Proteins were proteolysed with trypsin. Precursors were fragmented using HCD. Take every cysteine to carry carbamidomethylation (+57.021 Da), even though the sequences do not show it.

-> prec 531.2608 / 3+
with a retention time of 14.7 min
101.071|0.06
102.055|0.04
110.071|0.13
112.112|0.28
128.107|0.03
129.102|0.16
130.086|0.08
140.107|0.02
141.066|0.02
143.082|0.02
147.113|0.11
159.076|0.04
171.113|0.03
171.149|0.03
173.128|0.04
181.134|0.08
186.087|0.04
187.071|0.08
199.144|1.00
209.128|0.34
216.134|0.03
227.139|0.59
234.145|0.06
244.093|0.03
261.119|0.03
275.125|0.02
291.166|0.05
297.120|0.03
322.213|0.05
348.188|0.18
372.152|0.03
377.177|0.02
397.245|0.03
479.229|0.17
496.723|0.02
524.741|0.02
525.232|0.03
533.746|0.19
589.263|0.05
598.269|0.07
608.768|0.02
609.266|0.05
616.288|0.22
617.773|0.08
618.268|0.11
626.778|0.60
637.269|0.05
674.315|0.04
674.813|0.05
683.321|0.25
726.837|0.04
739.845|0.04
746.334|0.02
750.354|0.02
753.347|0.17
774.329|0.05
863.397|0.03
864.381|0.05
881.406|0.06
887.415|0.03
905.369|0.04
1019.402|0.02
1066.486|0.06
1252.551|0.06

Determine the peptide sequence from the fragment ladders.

Neutral precursor mass: 1590.761 Da, from m/z 531.2608 at charge 3+.

The y-ion series, read from the C-terminus, with a start of 19.018 (water plus a proton):
y1 147.113: +128.095 = K
y2 234.145: +87.032 = S
y3 291.166: +57.021 = G
y4 348.188: +57.022 = G
y5 479.229: +131.041 = M
y6 616.288: +137.059 = H
y7 753.347: +137.059 = H
y8 881.406: +128.059 = Q
y10 1066.486: +185.080 = a gap that may be A + N, or G + Q (this step gives no order)
y? 1252.551: +186.065 = a gap that may be W, or A + D, or E + G (this step gives no order)
Subtracting the last y ion from MH+: 339.22 = unidentified residues

b ladder, starting at 1.007 for a proton, read from the N-terminus:
b1 140.107: +139.100 = L/I with the terminal +26.02
b2 227.139: +87.032 = S
b4 397.245: +170.106 = a gap that may be A + V, or G + L/I (this step gives no order)

The complement of y 1252.551 lies 113.09 from b 227.139: L/I
The complement of y 1252.551 lies 57.02 from b 397.245: G
The complement of y 1066.486 lies 129.04 from b 397.245: E

These steps get as far as [Delta:H(2)C(2)]-LSLGE[185.080 Da]QHHMGGSK, leaving the gaps open. Any L could be I.

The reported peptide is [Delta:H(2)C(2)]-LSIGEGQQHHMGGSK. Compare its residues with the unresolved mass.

Gap 185.080 -> GQ (185.080)
Its calculated mass is 1590.757 Da, and the precursor gives 1590.761.

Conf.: probable, 85%
Annotation: imm. Q (101.07), imm. E (102.06), imm. H (110.07), a1+ (112.11), y1-H2O+ (129.10), y1-NH3+ (130.09), b1+ (140.11), y1+ (147.11), int GE-CO (159.08), int IG (171.11), int GQ (186.09), int GE (187.07), a2+ (199.14), b2-H2O+ (209.13), y2-H2O+ (216.13), b2+ (227.14), y2+ (234.15), int GEG (244.09), int HH (275.13), y3+ (291.17), b3-H2O+ (322.21), y4+ (348.19), int GEGQ (372.15), y7++ (377.18), b4+ (397.25), y5+ (479.23), y9-NH3++ (496.72), y10-H2O++ (524.74), y10-NH3++ (525.23), y10++ (533.75), y11-H2O++ (589.26), y11++ (598.27), y6+ (616.29), y12-H2O++ (617.77), y12-NH3++ (618.27), y12++ (626.78), y13-H2O++ (674.32), y13-NH3++ (674.81), y13++ (683.32), y14++ (726.84), y7+ (753.35), y8-H2O+ (863.40), y8-NH3+ (864.38), y8+ (881.41), y10+ (1066.49), y12+ (1252.55)